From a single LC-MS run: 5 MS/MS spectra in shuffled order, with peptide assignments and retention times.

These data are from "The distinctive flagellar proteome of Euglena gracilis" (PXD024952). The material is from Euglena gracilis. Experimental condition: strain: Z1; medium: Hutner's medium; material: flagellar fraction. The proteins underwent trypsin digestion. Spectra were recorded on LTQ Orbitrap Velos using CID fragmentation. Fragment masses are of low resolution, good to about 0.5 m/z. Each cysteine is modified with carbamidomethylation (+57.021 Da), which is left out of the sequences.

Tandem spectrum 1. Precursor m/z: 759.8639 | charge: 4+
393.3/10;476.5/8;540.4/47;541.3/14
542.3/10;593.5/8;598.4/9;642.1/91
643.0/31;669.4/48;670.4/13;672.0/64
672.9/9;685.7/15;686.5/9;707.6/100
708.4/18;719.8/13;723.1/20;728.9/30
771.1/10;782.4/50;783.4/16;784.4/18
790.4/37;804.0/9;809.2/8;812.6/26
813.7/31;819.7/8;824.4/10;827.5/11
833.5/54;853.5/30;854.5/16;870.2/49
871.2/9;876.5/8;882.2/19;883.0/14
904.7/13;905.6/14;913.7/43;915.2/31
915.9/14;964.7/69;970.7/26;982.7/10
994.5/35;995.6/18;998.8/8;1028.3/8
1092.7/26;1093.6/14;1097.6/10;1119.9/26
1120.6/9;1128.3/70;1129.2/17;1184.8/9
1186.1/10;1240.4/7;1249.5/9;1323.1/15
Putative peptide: KAGHVTSVGDEGGFAPDLSNDEALEFVM[+15.9949]K
Match confidence: secure
Interpreted peaks:
393.3,y3 +VM[+15.9949]K
540.4,y4 +F
669.4,y5 +E
782.4,y6 +L
853.5,y7 +A
982.7,y8 +E
1097.6,y9 +D
812.6,y14 2+
598.4,b13 2+
672.0,b14 2+ +F
707.6,b15 2+ +A
813.7,b17 2+ +PD
870.2,b18 2+ +L
913.7,b19 2+ +S
970.7,b20 2+ +N
1028.3,b21 2+ +D
1092.7,b22 2+ +E
728.9,b22 3+
1128.3,b23 2+ +A
1184.8,b24 2+ +L
790.4,b24 3+
1249.5,b25 2+ +E
833.5,b25 3+
1323.1,b26 2+ +F
915.2,b27 3+ +V
904.7,b19-H2O 2+
541.3,y4 M+1
670.4,y5 M+1
783.4,y6 M+1
854.5,y7 M+1
Elution time: 54.6 minutes

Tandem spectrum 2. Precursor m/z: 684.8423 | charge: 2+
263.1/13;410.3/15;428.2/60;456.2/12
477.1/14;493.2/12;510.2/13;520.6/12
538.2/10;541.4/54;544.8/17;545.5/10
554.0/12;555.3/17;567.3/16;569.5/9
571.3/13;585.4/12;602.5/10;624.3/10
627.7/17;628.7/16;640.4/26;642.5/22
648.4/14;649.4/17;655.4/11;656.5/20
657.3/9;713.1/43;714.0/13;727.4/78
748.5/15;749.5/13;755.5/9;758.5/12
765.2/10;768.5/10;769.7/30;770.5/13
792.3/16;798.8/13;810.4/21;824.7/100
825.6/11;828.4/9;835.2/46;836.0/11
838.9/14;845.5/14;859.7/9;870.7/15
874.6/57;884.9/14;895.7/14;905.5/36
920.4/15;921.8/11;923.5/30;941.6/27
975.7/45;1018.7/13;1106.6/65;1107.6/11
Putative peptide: MMMTFSVIPSPK
Match confidence: secure
Interpreted peaks:
428.2,y4
541.4,y5 +I
640.4,y6 +V
727.4,y7 +S
874.6,y8 +F
975.7,y9 +T
1106.6,y10 +M
554.0,y10 2+
263.1,b2 +MM
828.4,b7
941.6,b8 +I
410.3,y4-H2O
477.1,b4-H2O
624.3,b5-H2O
810.4,b7-H2O
923.5,b8-H2O
1107.6,y10 M+1
Elution time: 63.7 minutes

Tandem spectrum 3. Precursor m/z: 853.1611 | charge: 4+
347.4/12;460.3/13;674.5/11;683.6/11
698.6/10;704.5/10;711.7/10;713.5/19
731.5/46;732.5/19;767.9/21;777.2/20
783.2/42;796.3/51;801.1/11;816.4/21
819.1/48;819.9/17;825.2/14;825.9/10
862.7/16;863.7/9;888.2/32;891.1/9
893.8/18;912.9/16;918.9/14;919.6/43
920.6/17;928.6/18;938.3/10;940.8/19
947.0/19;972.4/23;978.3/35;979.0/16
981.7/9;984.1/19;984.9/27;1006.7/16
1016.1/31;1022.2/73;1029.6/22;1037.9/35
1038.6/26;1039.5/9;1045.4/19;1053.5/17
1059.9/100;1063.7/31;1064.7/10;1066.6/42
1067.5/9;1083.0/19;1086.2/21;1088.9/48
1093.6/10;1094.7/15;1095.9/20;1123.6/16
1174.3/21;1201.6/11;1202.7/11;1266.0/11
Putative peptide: KEAESCDCLQGFQIAHSLGGGTGSGMGTLLISK
Match confidence: secure
Interpreted peaks:
347.4,y3 +ISK
460.3,y4 +L
674.5,y6 +TL
731.5,y7 +G
862.7,y8 +M
919.6,y9 +G
1006.7,y10 +S
1063.7,y11 +G
1093.6,b9
938.3,b16 2+
981.7,b17 2+ +S
1037.9,b18 2+ +L
1123.6,b21 2+ +GGG
1174.3,b22 2+ +T
783.2,b22 3+
1059.9,b31 3+
711.7,y22 3+ or b19 3+
713.5,b12 2+ or y7-H2O
1066.6,y22 2+ or b19 2+
1086.2,b20-H2O 2+ or y23-H2O 2+
732.5,y7 M+1
863.7,y8 M+1
920.6,y9 M+1
1064.7,y11 M+1
Elution time: 59.2 minutes

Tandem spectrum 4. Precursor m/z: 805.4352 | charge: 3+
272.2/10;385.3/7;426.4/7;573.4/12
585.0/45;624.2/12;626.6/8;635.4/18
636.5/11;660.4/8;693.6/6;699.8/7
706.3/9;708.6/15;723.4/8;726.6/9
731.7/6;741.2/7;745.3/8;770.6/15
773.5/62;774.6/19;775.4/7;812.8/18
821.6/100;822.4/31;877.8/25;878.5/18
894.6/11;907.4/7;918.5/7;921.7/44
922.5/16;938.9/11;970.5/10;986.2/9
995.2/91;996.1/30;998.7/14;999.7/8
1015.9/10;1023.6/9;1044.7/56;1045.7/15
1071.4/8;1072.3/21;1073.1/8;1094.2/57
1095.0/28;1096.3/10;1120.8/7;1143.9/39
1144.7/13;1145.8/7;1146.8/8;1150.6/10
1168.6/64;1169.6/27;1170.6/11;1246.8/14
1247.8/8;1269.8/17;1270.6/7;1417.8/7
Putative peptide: KVVVFSLPGAFTPTCSSNHLPR
Match confidence: probable
Interpreted peaks:
272.2,y2 +PR
385.3,y3 +L
723.4,y6 +SNH
970.5,y8 +CS
1071.4,y9 +T
1168.6,y10 +P
585.0,y10 2+
1269.8,y11 +T
635.4,y11 2+
821.6,y15 2+
877.8,y16 2+ +L
921.7,y17 2+ +S
995.2,y18 2+ +F
1044.7,y19 2+ +V
1094.2,y20 2+ +V
1143.9,y21 2+ +V
426.4,b4
660.4,b6 +FS
773.5,b7 +L
998.7,b10 +PGA
1246.8,b12 +FT
624.2,b12 2+
1015.9,b19 2+
1072.3,b20 2+ +L
1120.8,b21 2+ +P
1150.6,y10-H2O
699.8,y12-H2O 2+
986.2,y18-H2O 2+
573.4,b5 or b11 2+
774.6,b7 M+1
999.7,b10 M+1
1169.6,y10 M+1
1247.8,b12 M+1
1270.6,y11 M+1
Elution time: 52.9 minutes

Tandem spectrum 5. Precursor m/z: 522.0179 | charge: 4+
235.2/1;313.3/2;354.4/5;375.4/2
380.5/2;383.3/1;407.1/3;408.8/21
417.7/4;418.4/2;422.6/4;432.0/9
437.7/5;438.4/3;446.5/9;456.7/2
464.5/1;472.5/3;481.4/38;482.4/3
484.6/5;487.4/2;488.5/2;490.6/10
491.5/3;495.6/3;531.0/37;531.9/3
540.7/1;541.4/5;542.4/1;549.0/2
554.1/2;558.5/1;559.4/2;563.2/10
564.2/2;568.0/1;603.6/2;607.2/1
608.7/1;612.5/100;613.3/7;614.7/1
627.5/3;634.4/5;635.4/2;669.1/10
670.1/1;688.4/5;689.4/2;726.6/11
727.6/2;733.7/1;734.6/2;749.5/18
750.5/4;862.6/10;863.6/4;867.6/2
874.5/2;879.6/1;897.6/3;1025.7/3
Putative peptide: KLASYADLYVSDAFGTAHR
Match confidence: secure
Interpreted peaks:
541.4,y5
688.4,y6 +F
481.4,y9 2+ +SDA
531.0,y10 2+ +V
612.5,y11 2+ +Y
408.8,y11 3+
669.1,y12 2+ +L
446.5,y12 3+
726.6,y13 2+ +D
634.4,b6
749.5,b7 +D
862.6,b8 +L
432.0,b8 2+
1025.7,b9 +Y
542.4,y5 M+1
635.4,b6 M+1
689.4,y6 M+1
750.5,b7 M+1
863.6,b8 M+1
Elution time: 49.8 minutes